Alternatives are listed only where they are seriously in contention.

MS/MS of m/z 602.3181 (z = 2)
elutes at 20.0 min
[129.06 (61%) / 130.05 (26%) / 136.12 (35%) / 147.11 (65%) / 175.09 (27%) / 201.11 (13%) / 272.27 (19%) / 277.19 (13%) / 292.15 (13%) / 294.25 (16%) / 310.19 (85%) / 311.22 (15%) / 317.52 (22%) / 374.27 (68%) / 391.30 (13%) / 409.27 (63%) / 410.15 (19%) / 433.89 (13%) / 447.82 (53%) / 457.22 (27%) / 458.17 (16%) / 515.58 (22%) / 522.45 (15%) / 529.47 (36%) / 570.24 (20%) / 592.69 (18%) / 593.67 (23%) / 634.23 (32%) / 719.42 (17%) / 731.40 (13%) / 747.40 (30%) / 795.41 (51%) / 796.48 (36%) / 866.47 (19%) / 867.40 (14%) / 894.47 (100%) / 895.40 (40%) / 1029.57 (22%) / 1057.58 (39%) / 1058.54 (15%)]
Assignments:
* 147.11 = y_1+ +K
* 310.19 = y_2+ +Y
* 457.22 = y_3+ +F
* 570.24 = y_4+ +L
* 795.41 = y_6+ +PQ
* 294.25 = b_2+ +HR
* 409.27 = b_3+ +D
* 634.23 = b_5+ +PQ
* 747.40 = b_6+ +L
* 374.27 = b_6++
* 894.47 = b_7+ +F
* 447.82 = b_7++
* 1057.58 = b_8+ +Y
* 529.47 = b_8++
* 129.06 = y_1-H2O+
* 292.15 = y_2-H2O+
* 277.19 = b_2-NH3+
* 391.30 = b_3-H2O+
* 719.42 = a_6+
* 866.47 = a_7+
* 1029.57 = a_8+
* 136.12 = imm Y
* 410.15 = b_3+ iso1
* 895.40 = b_7+ iso1
* 1058.54 = b_8+ iso1
Rank 1: HRDPQLFYK (confidence 0.99)
Calculated mass: 1202.6196 Da | Precursor error: +1.7 ppm | Matched intensity: 77% | Cleavages seen: 6 of 8 | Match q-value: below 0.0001 | Source protein: Vacuolar protein sorting-associated protein 18 homolog (VPS18, Q9P253) | Position in protein: 589-597 | Measured neutral mass: 1202.622 Da

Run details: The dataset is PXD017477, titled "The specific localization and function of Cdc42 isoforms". Sample origin: Homo sapiens. Sample conditions: strain: HEK; material: cell lysate; extract: GFP-Trap immunoprecipitation, on-bead trypsin/LysC digest; time: 2 days after transfection. Protease used: trypsin. Fragmentation was carried out by HCD, with Orbitrap Fusion as the instrument. Low-resolution MS/MS; allow 0.5 m/z on fragment masses.